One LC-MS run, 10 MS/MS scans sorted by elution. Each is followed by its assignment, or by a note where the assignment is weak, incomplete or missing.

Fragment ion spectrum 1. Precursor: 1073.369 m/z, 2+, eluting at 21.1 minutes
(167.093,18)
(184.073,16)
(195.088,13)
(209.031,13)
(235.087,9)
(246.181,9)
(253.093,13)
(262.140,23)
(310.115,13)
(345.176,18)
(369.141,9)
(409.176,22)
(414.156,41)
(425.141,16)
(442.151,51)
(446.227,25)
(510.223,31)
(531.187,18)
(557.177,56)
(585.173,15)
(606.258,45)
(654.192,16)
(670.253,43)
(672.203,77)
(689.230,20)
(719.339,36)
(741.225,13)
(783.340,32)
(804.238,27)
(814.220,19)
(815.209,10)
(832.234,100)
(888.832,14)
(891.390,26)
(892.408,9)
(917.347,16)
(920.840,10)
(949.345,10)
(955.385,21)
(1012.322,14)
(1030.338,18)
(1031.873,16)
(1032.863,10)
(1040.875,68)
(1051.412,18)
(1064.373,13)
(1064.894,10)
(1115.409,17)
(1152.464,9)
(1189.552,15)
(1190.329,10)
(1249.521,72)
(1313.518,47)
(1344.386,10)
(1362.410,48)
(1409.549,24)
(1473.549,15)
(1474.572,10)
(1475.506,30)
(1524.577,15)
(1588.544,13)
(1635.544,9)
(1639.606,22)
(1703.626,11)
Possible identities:
- SC[Carbamidomethyl]GHDDC[Carbamidomethyl]PTC[Carbamidomethyl]GDIC[Carbamidomethyl]TM[Oxidation]DK with an M+1 precursor | high, 99%
Peak labels: 167.093 [int(GH-CO)]; 195.088 [int(GH)]; 253.093 [int(HD)]; 262.140 [y2]; 310.115 [int(GHD)]; 345.176 [y3-CH4SO]; 409.176 [y3]; 414.156 [a4]; 425.141 [int(GHDD)]; 442.151 [b4]; 446.227 [y4-CH4SO]; 510.223 [y4]; 531.187 [int(PTC[Carbamidomethyl]GD)]; 557.177 [b5]; 606.258 [y5-CH4SO]; 654.192 [b6-H2O]; 670.253 [y5]; 672.203 [b6]; 719.339 [y6-CH4SO]; 783.340 [y6]; 804.238 [a7]; 814.220 [b7-H2O]; 832.234 [b7]; 888.832 [y15-CH4SO^2]; 891.390 [y8-CH4SO]; 917.347 [y16-CH4SO^2]; 920.840 [y15^2]; 949.345 [y16^2]; 955.385 [y8]; 1012.322 [b9-H2O]; 1030.338 [b9]; 1040.875 [parent-CH4SO^2]; 1051.412 [y9-CH4SO]; 1064.373 [parent-NH3^2]; 1115.409 [y9]; 1152.464 [y10-CH4SO]; 1249.521 [y11-CH4SO]; 1313.518 [y11]; 1362.410 [b12]; 1409.549 [y12-CH4SO]; 1473.549 [y12]; 1475.506 [b13]; 1524.577 [y13-CH4SO]; 1635.544 [b14]; 1639.606 [y14-CH4SO]

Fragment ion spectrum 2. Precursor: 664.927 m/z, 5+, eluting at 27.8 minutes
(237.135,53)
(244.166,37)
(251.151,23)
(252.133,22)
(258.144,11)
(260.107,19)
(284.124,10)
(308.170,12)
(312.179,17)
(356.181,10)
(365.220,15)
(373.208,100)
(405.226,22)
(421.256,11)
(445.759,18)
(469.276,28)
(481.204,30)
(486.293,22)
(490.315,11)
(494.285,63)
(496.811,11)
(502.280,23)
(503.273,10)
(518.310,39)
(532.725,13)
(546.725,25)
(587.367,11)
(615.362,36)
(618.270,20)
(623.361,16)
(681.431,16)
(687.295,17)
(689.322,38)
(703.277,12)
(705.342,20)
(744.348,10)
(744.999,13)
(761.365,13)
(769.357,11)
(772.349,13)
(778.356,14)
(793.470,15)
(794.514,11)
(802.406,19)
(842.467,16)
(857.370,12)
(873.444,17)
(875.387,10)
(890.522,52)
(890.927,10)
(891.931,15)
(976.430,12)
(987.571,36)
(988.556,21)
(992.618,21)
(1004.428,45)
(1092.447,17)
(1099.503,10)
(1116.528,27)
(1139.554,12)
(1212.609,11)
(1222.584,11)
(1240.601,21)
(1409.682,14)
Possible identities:
- HVEDHCHVHPDADGYRPPVATPPGIHIPEK | fairly high, 90%
Peak labels: 237.135 [b2]; 252.133 [int(PPG)]; 258.144 [y2-H2O]; 284.124 [int(PDA)]; 308.170 [int(GIH)]; 312.179 [y5^2]; 356.181 [y3-NH3]; 365.220 [int(PPVA)]; 373.208 [y3]; 405.226 [int(PGIH)]; 421.256 [int(GIHI)]; 445.759 [y8^2]; 481.204 [b4]; 486.293 [y4]; 494.285 [y9^2]; 502.280 [int(PPGIH)]; 518.310 [int(PGIHI)]; 615.362 [int(PPGIHI)]; 618.270 [b5]; 744.999 [b20^3]; 987.571 [y9]

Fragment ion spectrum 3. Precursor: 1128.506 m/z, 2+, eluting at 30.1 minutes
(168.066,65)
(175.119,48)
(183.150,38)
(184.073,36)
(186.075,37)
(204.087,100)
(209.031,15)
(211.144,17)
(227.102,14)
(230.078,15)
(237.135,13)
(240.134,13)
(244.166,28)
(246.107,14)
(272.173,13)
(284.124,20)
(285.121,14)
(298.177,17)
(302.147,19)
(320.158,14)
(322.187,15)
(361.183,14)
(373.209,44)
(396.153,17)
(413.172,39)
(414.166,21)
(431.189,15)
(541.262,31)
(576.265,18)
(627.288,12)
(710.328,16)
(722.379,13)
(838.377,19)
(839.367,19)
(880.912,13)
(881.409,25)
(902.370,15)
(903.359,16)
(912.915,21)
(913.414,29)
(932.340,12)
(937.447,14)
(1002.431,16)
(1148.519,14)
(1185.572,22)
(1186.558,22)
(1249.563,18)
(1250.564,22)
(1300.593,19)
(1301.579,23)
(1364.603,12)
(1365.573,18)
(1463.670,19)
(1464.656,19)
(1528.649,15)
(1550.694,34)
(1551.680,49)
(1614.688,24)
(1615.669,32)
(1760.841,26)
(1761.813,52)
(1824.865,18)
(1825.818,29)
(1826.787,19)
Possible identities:
- SGTGQPISYDTFVEM[Oxidation]HQ[Deamidated]ADR | fairly high, 90%
Peak labels: 175.119 [y1]; 246.107 [b3]; 285.121 [b4-H2O]; 298.177 [int(PIS)]; 361.183 [y3]; 413.172 [b5-H2O]; 414.166 [b5-NH3]; 431.189 [b5]; 576.265 [int(PISYD)]; 627.288 [y5]; 839.367 [y7-CH4SO]; 881.409 [y15-CH4SO^2]; 903.359 [y7]; 913.414 [y15^2]; 1002.431 [y8]; 1186.558 [y10-CH4SO]; 1250.564 [y10]; 1301.579 [y11-CH4SO]; 1365.573 [y11]; 1464.656 [b14-H2O]; 1528.649 [y12]; 1551.680 [y13-CH4SO]; 1615.669 [y13]; 1761.813 [y15-CH4SO]; 1825.818 [y15]

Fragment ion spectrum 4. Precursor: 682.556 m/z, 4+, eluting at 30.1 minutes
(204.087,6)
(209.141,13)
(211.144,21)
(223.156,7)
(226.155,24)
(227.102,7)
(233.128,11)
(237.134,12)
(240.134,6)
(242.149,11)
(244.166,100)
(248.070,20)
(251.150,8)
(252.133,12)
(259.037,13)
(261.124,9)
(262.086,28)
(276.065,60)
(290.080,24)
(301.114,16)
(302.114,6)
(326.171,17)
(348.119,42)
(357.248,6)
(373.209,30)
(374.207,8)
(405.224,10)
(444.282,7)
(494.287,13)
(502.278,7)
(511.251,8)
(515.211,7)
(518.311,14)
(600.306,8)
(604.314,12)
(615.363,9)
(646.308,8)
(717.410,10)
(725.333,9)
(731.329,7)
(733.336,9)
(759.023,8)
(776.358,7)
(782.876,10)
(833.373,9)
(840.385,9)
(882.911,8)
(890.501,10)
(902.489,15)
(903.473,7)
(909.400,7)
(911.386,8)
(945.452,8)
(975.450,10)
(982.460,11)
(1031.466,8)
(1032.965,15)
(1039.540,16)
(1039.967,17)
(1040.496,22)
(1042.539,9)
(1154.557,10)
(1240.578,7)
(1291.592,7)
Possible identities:
- DC[Carbamidomethyl]YPLDGQVDVC[Propionamide]HDHGQIC[Carbamidomethyl]SLPK | fairly high, 90%
Peak labels: 226.155 [y2-H2O]; 244.166 [y2]; 248.070 [a2]; 276.065 [b2]; 301.114 [int(DGQ)]; 326.171 [int(PLD)]; 357.248 [y3]; 374.207 [int(YPL)]; 444.282 [y4]; 511.251 [int(PLDGQ)]; 604.314 [y5]; 646.308 [y11^2]; 717.410 [y6]; 733.336 [y12^2]; 782.876 [y13^2]; 840.385 [y14^2]; 902.489 [y8]; 945.452 [y16-NH3^2]; 982.460 [y17^2]; 1031.466 [y18-NH3^2]; 1039.540 [y9]; 1039.967 [y18^2]; 1154.557 [y10]

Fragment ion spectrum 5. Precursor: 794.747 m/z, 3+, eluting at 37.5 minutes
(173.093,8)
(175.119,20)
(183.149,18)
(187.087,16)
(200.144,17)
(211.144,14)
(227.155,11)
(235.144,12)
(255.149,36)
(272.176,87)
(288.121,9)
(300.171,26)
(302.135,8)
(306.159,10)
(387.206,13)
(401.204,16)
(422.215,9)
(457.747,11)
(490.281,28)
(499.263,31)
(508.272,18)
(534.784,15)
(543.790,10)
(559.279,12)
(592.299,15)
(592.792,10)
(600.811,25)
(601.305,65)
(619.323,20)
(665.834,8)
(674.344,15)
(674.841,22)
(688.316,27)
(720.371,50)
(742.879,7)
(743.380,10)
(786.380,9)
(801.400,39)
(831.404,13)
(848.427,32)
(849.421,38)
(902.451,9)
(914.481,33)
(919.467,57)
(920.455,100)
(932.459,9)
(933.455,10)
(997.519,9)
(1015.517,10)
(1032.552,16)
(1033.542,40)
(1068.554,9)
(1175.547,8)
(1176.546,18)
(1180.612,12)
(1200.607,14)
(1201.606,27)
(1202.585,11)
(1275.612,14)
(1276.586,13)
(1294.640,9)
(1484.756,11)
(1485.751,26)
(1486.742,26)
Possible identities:
- NGLHHEILTANFLAQTEALMR with an M+3 precursor | low, 40%
- NGLHHEILTAN[Deamidated]FLAQTEALMR with an M+2 precursor | very low, 30%
- NGLHHEILTANFLAQ[Deamidated]TEALMR with an M+2 precursor | very low, 25%
Peak labels (best match): 173.093 [int(TA)]; 175.119 [y1]; 302.135 [int(TEA)]; 306.159 [y2]; 401.204 [b7^2]; 422.215 [b4]; 457.747 [b8^2]; 490.281 [y4]; 499.263 [b9-H2O^2]; 508.272 [b9^2]; 534.784 [b10-H2O^2]; 543.790 [b10^2]; 559.279 [b5]; 592.299 [b11-NH3^2]; 600.811 [b11^2]; 619.323 [y5]; 665.834 [b12-NH3^2]; 674.344 [b12^2]; 674.841 [b12^2 iso1]; 688.316 [b6]; 720.371 [y6]; 801.400 [b7]; 831.404 [y7-NH3]; 848.427 [y7]; 902.451 [y8-NH3]; 914.481 [b8]; 919.467 [y8]; 997.519 [b9-H2O]; 1032.552 [y9]; 1068.554 [b10-H2O]; 1200.607 [b11]; 1201.606 [b11 iso1]

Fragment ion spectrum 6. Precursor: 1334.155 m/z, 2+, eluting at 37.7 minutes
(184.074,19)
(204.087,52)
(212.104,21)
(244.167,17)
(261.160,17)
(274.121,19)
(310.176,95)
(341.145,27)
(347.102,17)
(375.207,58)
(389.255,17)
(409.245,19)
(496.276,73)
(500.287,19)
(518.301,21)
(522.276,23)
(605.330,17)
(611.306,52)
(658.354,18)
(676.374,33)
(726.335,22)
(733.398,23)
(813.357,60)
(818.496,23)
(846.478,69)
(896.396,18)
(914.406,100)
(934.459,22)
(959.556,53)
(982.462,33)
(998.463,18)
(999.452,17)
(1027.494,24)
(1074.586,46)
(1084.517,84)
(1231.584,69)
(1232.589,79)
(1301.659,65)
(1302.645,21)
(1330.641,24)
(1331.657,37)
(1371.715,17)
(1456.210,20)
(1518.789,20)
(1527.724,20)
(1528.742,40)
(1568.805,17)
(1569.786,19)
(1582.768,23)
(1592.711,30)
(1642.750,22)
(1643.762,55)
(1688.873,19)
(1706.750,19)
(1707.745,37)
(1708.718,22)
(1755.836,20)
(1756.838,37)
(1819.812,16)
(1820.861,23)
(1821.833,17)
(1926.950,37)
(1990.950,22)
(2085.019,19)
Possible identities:
- KFLESAGLIDN[Deamidated]M[Oxidation]VFGITSDDSVYK with an M+1 precursor | fairly high, 90%
Peak labels: 261.160 [int(FL)]; 310.176 [y2]; 389.255 [b3]; 409.245 [y3]; 496.276 [y4]; 500.287 [b4-H2O]; 518.301 [b4]; 605.330 [b5]; 611.306 [y5]; 658.354 [b6-H2O]; 676.374 [b6]; 726.335 [y6]; 733.398 [b7]; 813.357 [y7]; 846.478 [b8]; 896.396 [y8-H2O]; 914.406 [y8]; 959.556 [b9]; 1027.494 [y9]; 1074.586 [b10]; 1084.517 [y10]; 1231.584 [y11]; 1232.589 [y11 iso1]; 1301.659 [parent-CH4SO^2]; 1330.641 [y12]; 1371.715 [b13-CH4SO]; 1518.789 [b14-CH4SO]; 1582.768 [b14]; 1592.711 [y14]; 1707.745 [y15]; 1756.838 [y16-CH4SO]; 1820.861 [y16]; 1990.950 [y18]

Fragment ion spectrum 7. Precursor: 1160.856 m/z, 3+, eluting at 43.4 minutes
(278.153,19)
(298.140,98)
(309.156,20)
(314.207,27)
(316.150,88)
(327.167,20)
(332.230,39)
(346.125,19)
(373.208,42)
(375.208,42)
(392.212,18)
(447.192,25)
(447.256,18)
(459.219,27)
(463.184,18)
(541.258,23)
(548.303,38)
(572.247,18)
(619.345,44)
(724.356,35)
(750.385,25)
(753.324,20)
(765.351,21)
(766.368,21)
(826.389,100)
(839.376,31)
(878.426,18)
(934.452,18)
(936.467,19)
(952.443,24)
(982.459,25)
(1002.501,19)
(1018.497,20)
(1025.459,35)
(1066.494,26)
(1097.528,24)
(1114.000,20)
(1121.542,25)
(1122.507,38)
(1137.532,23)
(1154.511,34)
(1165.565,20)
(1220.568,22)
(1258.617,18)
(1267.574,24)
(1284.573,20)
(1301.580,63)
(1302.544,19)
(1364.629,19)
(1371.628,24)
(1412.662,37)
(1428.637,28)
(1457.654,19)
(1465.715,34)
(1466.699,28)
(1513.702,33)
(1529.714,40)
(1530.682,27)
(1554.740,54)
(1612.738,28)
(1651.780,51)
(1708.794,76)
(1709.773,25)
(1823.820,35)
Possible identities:
- DSIMWSEEFLGNGNGDVVTGSFANWM[Oxidation]ATDGKK with an M+1 precursor | low, 50%
- DSIMWSEEFLGN[Deamidated]GNGDVVTGSFANWM[Oxidation]ATDGKK | very low, 20%
- DSIMWSEEFLGNGN[Deamidated]GDVVTGSFANWM[Oxidation]ATDGKK | very low, 20%
Peak labels (best match): 298.140 [b3-H2O]; 316.150 [b3]; 332.230 [y3]; 346.125 [int(SEE)]; 447.192 [b4]; 447.256 [y4]; 548.303 [y5]; 619.345 [y6]; 765.351 [y14^2]; 766.368 [y7]; 934.452 [y8-H2O]; 952.443 [y8]; 1002.501 [y9-CH4SO]; 1066.494 [y9]; 1137.532 [y10]; 1154.511 [parent-H2O^3]; 1267.574 [y11-NH3]; 1371.628 [y12]; 1428.637 [y13]; 1529.714 [y14]

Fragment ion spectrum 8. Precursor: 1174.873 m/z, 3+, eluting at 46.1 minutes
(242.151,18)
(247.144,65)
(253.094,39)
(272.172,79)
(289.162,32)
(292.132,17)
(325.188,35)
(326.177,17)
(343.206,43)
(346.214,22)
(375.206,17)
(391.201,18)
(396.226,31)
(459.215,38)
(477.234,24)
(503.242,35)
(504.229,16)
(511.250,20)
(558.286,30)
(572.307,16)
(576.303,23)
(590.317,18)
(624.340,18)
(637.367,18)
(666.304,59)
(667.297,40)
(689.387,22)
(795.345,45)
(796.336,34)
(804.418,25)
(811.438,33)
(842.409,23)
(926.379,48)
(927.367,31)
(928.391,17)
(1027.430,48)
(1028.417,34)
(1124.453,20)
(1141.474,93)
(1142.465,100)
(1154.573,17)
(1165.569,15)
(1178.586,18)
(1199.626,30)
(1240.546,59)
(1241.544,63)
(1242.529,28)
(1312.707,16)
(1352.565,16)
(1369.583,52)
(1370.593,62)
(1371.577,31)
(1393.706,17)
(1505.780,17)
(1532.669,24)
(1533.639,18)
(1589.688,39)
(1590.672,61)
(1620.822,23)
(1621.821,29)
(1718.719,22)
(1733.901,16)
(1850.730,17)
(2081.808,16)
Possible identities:
- VFVTEIDPINALQAC[Carbamidomethyl]MEGYEVNTMEYC[Carbamidomethyl]APR with an M+2 precursor | fairly high, 95%
Peak labels: 242.151 [int(LQ)]; 247.144 [b2]; 272.172 [y2]; 325.188 [int(PIN)]; 326.177 [y3-NH3]; 343.206 [y3]; 346.214 [b3]; 396.226 [int(PINA)]; 477.234 [int(FVTE)]; 503.242 [y4]; 558.286 [b5-H2O]; 576.303 [b5]; 637.367 [int(PINALQ)]; 666.304 [y5]; 689.387 [b6]; 795.345 [y6]; 804.418 [b7]; 926.379 [y7]; 1027.430 [y8]; 1124.453 [y9-NH3]; 1141.474 [y9]; 1199.626 [b11]; 1240.546 [y10]; 1241.544 [y10 iso1]; 1312.707 [b12]; 1352.565 [y11-NH3]; 1369.583 [y11]; 1370.593 [y11 iso1]; 1532.669 [y12]; 1589.688 [y13]; 1718.719 [y14]

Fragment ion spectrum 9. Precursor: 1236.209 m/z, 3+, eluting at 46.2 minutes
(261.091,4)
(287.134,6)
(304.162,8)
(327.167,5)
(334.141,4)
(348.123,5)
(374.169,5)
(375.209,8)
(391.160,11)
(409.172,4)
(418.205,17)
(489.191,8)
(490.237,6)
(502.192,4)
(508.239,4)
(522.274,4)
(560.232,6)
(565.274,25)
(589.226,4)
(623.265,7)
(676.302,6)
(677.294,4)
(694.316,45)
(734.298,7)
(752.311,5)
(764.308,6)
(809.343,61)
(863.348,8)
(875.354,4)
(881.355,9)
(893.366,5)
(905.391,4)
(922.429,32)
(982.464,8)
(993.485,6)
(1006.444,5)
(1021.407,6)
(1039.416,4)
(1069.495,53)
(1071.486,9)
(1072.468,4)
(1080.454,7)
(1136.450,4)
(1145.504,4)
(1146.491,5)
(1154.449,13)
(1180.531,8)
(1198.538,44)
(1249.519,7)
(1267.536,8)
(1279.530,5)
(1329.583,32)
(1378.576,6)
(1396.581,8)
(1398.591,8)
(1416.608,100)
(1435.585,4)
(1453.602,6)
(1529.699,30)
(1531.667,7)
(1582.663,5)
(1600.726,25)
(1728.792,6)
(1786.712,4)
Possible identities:
- YSGTVDEEGTDIEGFADSSQAISM[Oxidation]EFLDEFNER with an M+2 precursor | fairly high, 90%
Peak labels: 287.134 [y2-NH3]; 304.162 [y2]; 334.141 [int(EGF)]; 374.169 [int(SSQA)]; 391.160 [b4-H2O]; 409.172 [b4]; 418.205 [y3]; 508.239 [b5]; 565.274 [y4]; 623.265 [b6]; 676.302 [y5-H2O]; 677.294 [y5-NH3]; 694.316 [y5]; 734.298 [b7-H2O]; 752.311 [b7]; 809.343 [y6]; 863.348 [b8-H2O]; 881.355 [b8]; 922.429 [y7]; 1021.407 [b10-H2O]; 1039.416 [b10]; 1069.495 [y8]; 1146.491 [y20-NH3^2]; 1154.449 [b11]; 1180.531 [y9-H2O]; 1198.538 [y9]; 1249.519 [b12-H2O]; 1267.536 [b12]; 1378.576 [b13-H2O]; 1396.581 [b13]; 1435.585 [b14-H2O]; 1453.602 [b14]; 1582.663 [b15-H2O]

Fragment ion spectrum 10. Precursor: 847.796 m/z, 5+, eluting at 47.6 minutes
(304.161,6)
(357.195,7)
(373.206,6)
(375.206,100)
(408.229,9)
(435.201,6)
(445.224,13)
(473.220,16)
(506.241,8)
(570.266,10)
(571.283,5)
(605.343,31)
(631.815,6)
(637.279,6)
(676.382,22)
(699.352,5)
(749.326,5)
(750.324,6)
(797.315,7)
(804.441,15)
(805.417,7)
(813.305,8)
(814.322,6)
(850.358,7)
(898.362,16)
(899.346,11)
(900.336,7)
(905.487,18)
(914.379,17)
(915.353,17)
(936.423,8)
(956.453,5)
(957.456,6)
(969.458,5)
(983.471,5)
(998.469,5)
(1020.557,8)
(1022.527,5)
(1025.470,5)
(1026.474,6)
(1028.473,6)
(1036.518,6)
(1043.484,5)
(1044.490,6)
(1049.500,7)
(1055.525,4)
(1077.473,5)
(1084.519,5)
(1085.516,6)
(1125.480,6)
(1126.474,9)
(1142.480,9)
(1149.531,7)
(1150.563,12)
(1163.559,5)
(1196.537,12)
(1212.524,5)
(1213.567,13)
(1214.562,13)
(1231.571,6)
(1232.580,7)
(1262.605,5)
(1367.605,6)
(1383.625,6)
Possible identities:
- LC[Carbamidomethyl]GSGFQSVINVAQDFLTGDC[Carbamidomethyl]DIGIAGGTENMTQAPYAVR with an M+2 precursor | low, 50%
- LC[Carbamidomethyl]GSGFQSVINVAQ[Deamidated]DFLTGDC[Carbamidomethyl]DIGIAGGTENMTQAPYAVR with an M+1 precursor | very low, 30%
- LC[Carbamidomethyl]GSGFQSVINVAQDFLTGDC[Carbamidomethyl]DIGIAGGTEN[Deamidated]MTQAPYAVR with an M+1 precursor | very low, 5%
Peak labels (best match): 605.343 [y5]; 676.382 [y6]; 750.324 [b7]; 804.441 [y7]; 905.487 [y8]; 936.423 [b9]; 1036.518 [y9]; 1049.500 [b10]; 1150.563 [y10]; 1163.559 [b11]; 1262.605 [b12]

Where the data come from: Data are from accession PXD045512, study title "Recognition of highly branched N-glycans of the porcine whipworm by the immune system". Taxonomy: Trichuris suis. The digest was prepared with trypsin. Spectrometer: Q Exactive.